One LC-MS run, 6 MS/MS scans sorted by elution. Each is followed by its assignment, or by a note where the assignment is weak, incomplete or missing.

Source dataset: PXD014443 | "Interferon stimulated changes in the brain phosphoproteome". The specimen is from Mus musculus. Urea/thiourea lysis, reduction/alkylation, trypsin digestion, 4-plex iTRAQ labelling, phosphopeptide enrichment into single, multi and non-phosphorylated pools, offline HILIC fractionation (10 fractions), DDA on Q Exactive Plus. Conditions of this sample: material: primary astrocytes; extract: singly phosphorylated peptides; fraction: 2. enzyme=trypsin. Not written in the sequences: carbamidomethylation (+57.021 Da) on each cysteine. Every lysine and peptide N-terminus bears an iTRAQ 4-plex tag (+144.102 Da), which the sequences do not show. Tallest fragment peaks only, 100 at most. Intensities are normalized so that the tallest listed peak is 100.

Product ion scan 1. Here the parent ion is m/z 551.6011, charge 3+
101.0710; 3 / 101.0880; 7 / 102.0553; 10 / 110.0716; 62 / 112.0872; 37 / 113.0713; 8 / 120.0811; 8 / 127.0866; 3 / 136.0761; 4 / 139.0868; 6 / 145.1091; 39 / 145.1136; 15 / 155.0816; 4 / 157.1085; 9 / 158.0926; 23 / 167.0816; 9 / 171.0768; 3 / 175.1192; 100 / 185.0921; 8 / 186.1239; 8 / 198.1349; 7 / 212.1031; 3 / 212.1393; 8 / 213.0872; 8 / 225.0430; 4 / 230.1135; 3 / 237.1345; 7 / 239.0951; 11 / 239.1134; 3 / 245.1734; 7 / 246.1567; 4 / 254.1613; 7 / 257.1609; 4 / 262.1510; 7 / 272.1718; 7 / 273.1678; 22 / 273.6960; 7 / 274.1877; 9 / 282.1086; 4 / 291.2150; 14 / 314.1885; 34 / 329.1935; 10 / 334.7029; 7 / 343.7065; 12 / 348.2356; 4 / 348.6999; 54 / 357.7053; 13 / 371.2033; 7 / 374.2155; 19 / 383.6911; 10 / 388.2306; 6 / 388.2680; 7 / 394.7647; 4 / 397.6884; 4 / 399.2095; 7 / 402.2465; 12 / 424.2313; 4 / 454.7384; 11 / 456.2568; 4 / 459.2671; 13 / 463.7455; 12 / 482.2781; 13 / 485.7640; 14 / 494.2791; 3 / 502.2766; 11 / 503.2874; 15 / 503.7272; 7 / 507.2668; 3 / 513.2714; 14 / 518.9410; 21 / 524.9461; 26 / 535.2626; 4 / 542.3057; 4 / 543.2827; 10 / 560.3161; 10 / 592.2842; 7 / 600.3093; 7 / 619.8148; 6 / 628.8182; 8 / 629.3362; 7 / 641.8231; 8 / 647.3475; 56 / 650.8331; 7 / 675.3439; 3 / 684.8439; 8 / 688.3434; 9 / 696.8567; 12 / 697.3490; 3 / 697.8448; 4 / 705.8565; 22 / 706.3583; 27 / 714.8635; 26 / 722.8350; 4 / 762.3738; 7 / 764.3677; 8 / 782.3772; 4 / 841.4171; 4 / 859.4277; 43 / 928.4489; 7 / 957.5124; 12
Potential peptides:
1. QTPRS[+79.9663]PDSTANVR (prob. 99%)
PTMs: phosphorylation on S5; Measured neutral mass: 1651.781 Da
Fragment assignments:
  175.1192 y1
  274.1877 y2
  388.2306 y3
  459.2671 y4
  560.3161 y5
  647.3475 y6
  762.3738 y7
  859.4277 y8
  273.1678 b1
  374.2155 b2
  314.1885 b4++
  397.6884 b5++
  503.7272 b7++
  157.1085 y1-H2O
  158.0926 y1-NH3
  257.1609 y2-NH3
  371.2033 y3-NH3
  542.3057 y5-H2O
  629.3362 y6-H2O
  841.4171 y8-H2O
  928.4489 y9-H3PO4
  641.8231 y12-H3PO4++
  348.6999 b5-H3PO4++
  454.7384 b7-H3PO4++
  245.1734 a1
  518.9410 precursor-H3PO4+++
  185.0921 internal PD-CO
  213.0872 internal PD
  254.1613 internal PR
  101.0710 imm. Q
  112.0872 imm. R-NH3
  145.1091 tag ion

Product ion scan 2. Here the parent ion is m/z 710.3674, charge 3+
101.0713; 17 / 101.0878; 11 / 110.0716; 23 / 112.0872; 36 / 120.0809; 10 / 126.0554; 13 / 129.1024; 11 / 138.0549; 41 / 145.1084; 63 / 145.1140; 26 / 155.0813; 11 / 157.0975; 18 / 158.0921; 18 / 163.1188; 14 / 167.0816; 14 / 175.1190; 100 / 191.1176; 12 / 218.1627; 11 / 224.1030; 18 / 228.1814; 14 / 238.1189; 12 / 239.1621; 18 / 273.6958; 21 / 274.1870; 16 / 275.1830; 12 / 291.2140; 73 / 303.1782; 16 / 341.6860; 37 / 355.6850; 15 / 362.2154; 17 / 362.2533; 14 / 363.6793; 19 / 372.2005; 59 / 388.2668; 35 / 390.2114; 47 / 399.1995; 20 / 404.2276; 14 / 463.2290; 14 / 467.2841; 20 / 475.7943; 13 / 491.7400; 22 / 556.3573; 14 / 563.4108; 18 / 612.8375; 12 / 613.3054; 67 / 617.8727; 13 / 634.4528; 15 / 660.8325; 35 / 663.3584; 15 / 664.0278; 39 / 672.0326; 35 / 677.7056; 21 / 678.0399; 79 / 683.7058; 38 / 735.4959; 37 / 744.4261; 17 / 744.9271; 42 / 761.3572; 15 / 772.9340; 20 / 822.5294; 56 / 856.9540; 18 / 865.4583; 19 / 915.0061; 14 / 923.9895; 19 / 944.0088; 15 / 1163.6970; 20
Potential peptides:
1. TGSPGS[+79.9663]PSAGGVQSTAKK (prob. 98%)
PTMs: phosphorylation on S6; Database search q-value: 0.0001; Measured neutral mass: 2128.080 Da
Fragment assignments:
  291.2140 y1
  563.4108 y2
  634.4528 y3
  735.4959 y4
  822.5294 y5
  475.7943 y6++
  1163.6970 y9
  617.8727 y10++
  303.1782 b2
  390.2114 b3
  274.1870 y1-NH3
  273.6958 y2-NH3++
  467.2841 y6-NH3++
  744.4261 y13-H3PO4++
  772.9340 y14-H3PO4++
  372.2005 b3-H2O
  613.3054 b6-H3PO4
  218.1627 a1
  275.1830 a2
  362.2154 a3
  677.7056 precursor-H3PO4+++
  101.0713 imm. Q
  145.1084 tag ion

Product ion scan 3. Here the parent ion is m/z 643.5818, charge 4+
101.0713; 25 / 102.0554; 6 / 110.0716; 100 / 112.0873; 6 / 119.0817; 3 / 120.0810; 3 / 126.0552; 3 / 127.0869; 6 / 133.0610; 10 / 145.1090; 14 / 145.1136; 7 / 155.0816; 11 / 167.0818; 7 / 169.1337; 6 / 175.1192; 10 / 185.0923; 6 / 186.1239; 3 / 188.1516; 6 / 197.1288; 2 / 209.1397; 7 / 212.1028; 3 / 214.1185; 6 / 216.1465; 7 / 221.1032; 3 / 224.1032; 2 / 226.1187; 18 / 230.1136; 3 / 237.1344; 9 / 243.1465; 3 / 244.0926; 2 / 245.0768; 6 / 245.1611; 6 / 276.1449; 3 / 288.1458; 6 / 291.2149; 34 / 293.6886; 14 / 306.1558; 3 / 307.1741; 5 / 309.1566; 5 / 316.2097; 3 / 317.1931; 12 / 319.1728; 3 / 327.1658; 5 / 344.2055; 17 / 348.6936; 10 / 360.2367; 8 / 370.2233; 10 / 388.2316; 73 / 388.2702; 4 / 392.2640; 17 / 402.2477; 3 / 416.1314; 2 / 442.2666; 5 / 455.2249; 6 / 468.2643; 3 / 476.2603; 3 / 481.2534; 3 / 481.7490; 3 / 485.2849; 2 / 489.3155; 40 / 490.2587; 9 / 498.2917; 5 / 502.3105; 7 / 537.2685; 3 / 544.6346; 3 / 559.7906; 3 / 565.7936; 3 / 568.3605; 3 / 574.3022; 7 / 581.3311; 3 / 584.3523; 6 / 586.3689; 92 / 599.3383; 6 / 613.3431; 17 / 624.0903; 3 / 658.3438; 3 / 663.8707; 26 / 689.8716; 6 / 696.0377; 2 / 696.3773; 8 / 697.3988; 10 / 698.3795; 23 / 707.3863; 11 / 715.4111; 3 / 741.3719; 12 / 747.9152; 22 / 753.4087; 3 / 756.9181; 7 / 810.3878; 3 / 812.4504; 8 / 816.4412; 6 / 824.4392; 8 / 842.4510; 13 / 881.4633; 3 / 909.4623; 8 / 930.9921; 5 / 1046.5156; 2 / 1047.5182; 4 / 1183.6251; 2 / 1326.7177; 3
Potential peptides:
1. ATAPQTQHVS[+79.9663]PMRQVEPPTK (prob. 98%)
PTMs: phosphorylation on S10; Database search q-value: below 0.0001; Measured neutral mass: 2570.298 Da
Fragment assignments:
  291.2149 y1
  392.2640 y2
  489.3155 y3
  245.1611 y3++
  586.3689 y4
  293.6886 y4++
  715.4111 y5
  663.8707 y10++
  216.1465 b1
  317.1931 b2
  388.2316 b3
  485.2849 b4
  613.3431 b5
  842.4510 b7
  490.2587 b8++
  568.3605 y4-H2O
  697.3988 y5-H2O
  698.3795 y5-NH3
  747.9152 y12-H3PO4++
  816.4412 y13-H3PO4++
  930.9921 y15-H3PO4++
  370.2233 b3-H2O
  696.3773 b6-H2O
  824.4392 b7-H2O
  481.2534 b8-H2O++
  481.7490 b8-NH3++
  574.3022 b10-H3PO4++
  188.1516 a1
  360.2367 a3
  209.1397 internal HV-CO
  212.1028 internal QT-H2O
  226.1187 internal PQ
  230.1136 internal QT
  237.1344 internal HV
  309.1566 internal PQT-H2O
  327.1658 internal PQT
  455.2249 internal PQTQ
  741.3719 internal PMRQVE
  101.0713 imm. Q
  102.0554 imm. E
  110.0716 imm. H
  112.0873 imm. R-NH3
  145.1090 tag ion

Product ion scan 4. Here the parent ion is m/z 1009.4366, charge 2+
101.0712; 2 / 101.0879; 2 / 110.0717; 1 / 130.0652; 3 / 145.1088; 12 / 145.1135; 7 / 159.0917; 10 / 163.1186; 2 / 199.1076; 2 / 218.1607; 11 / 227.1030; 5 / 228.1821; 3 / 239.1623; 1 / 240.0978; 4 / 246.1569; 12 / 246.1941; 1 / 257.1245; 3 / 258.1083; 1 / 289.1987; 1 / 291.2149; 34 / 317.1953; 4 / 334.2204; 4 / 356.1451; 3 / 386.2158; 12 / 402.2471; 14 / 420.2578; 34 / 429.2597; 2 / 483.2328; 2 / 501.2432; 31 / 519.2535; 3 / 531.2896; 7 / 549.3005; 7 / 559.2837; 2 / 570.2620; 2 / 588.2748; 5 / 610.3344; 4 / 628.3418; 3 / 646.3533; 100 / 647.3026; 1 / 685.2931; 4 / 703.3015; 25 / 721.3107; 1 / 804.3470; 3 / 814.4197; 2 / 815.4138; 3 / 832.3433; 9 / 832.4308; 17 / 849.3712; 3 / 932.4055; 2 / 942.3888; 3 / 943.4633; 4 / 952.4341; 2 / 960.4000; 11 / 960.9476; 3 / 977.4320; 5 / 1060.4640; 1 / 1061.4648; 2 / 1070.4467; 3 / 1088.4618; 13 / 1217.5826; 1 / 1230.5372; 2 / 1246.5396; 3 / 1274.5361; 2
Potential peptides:
1. TASDS[+79.9663]DEQQWPEEK (prob. 50%)
2. TAS[+79.9663]DSDEQQWPEEK (prob. 45%)
The doubt is over which residue is modified.
Measured neutral mass: 2016.859 Da
Fragment assignments, taking the likeliest candidate:
  291.2149 y1
  420.2578 y2
  549.3005 y3
  646.3533 y4
  832.4308 y5
  1217.5826 y8
  246.1569 b1
  317.1953 b2
  519.2535 b4
  402.2471 y2-H2O
  531.2896 y3-H2O
  628.3418 y4-H2O
  814.4197 y5-H2O
  815.4138 y5-NH3
  943.4633 y6-NH3
  386.2158 b3-H2O
  501.2432 b4-H2O
  588.2748 b5-H3PO4
  703.3015 b6-H3PO4
  832.3433 b7-H3PO4
  960.4000 b8-H3PO4
  1088.4618 b9-H3PO4
  1274.5361 b10-H3PO4
  218.1607 a1
  289.1987 a2
  199.1076 internal PE-CO
  227.1030 internal PE
  240.0978 internal EQ-H2O
  257.1245 internal QQ
  258.1083 internal EQ
  356.1451 internal PEE
  101.0712 imm. Q
  159.0917 imm. W
  145.1088 tag ion

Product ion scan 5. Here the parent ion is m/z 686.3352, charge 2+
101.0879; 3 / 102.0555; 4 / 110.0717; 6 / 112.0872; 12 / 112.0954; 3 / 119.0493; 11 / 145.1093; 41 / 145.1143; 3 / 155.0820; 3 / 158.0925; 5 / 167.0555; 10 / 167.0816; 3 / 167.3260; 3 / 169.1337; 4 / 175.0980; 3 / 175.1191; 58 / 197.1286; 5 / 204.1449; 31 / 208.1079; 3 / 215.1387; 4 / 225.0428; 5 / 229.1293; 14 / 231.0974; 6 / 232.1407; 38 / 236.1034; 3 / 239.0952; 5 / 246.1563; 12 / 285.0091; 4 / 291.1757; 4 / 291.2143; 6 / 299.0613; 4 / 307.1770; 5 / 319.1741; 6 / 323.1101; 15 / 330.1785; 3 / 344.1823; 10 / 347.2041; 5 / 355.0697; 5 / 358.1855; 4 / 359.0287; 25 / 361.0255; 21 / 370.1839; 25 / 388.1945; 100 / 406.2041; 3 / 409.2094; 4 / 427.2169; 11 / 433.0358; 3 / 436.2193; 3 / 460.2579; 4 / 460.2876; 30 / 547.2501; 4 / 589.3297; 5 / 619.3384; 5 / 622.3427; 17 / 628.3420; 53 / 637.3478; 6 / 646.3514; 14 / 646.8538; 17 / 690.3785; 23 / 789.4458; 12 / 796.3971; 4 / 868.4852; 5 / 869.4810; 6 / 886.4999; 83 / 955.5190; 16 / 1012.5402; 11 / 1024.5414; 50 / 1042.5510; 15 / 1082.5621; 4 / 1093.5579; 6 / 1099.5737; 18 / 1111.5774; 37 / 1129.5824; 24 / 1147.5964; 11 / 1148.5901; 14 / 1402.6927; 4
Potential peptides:
1. SSS[+79.9663]PVTELTAR (prob. 99%)
PTMs: phosphorylation on S3; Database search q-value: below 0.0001; Measured neutral mass: 1370.656 Da
Fragment assignments:
  175.1191 y1
  246.1563 y2
  347.2041 y3
  460.2876 y4
  589.3297 y5
  690.3785 y6
  789.4458 y7
  886.4999 y8
  232.1407 b1
  319.1741 b2
  158.0925 y1-NH3
  229.1293 y2-NH3
  330.1785 y3-NH3
  868.4852 y8-H2O
  869.4810 y8-NH3
  955.5190 y9-H3PO4
  1042.5510 y10-H3PO4
  388.1945 b3-H3PO4
  1099.5737 b10-H3PO4
  204.1449 a1
  291.1757 a2
  637.3478 precursor-H3PO4++
  169.1337 internal PV-CO
  197.1286 internal PV
  215.1387 internal LT
  231.0974 internal TE
  344.1823 internal TEL
  427.2169 internal PVTE
  102.0555 imm. E
  112.0872 imm. R-NH3
  145.1093 tag ion

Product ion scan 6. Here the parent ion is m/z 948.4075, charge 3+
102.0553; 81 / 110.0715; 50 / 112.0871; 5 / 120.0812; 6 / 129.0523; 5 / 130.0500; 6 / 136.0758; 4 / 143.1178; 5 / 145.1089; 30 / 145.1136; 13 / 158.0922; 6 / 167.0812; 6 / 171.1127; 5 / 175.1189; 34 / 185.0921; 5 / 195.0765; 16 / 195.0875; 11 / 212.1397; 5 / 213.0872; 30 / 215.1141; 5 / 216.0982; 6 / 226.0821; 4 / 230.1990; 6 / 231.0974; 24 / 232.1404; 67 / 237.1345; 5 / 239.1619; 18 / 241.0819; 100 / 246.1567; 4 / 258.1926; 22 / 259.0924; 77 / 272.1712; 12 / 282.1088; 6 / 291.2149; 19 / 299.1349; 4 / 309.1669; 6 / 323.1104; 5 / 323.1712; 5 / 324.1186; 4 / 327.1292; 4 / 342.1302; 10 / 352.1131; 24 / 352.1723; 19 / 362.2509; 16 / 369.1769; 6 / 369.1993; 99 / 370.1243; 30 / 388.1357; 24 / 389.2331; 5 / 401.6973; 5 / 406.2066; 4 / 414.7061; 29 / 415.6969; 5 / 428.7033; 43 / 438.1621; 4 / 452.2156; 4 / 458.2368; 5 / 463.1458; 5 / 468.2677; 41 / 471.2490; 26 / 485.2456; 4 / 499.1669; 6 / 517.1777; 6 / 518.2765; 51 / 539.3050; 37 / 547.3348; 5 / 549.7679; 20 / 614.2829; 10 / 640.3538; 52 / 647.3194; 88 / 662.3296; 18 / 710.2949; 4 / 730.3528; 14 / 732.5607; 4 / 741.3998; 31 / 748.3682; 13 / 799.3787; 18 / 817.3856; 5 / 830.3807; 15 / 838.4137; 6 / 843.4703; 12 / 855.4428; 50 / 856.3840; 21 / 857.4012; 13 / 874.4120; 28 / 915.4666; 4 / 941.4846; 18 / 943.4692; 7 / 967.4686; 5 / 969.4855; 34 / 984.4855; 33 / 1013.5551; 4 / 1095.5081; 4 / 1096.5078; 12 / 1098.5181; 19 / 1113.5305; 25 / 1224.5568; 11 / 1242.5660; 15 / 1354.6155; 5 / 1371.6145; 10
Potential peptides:
1. IMEETS[+79.9663]GIEEEEEEENTTAVHGR (prob. 98%)
PTMs: phosphorylation on S6; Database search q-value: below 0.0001; Measured neutral mass: 2842.201 Da
Fragment assignments:
  175.1189 y1
  232.1404 y2
  369.1993 y3
  468.2677 y4
  539.3050 y5
  640.3538 y6
  741.3998 y7
  855.4428 y8
  984.4855 y9
  1113.5305 y10
  1242.5660 y11
  1371.6145 y12
  258.1926 b1
  389.2331 b2
  518.2765 b3
  647.3194 b4
  748.3682 b5
  158.0922 y1-NH3
  215.1141 y2-NH3
  352.1723 y3-NH3
  838.4137 y8-NH3
  1095.5081 y10-H2O
  1096.5078 y10-NH3
  1224.5568 y11-H2O
  730.3528 b5-H2O
  817.3856 b6-H3PO4
  874.4120 b7-H3PO4
  230.1990 a1
  143.1178 internal GI-CO
  171.1127 internal GI
  195.0875 internal HG
  213.0872 internal ET-H2O
  216.0982 internal NT
  231.0974 internal ET
  237.1345 internal VH
  241.0819 internal EE-H2O
  259.0924 internal EE
  370.1243 internal EEE-H2O
  388.1357 internal EEE
  517.1777 internal EEEE
  102.0553 imm. E
  110.0715 imm. H
  112.0871 imm. R-NH3
  145.1089 tag ion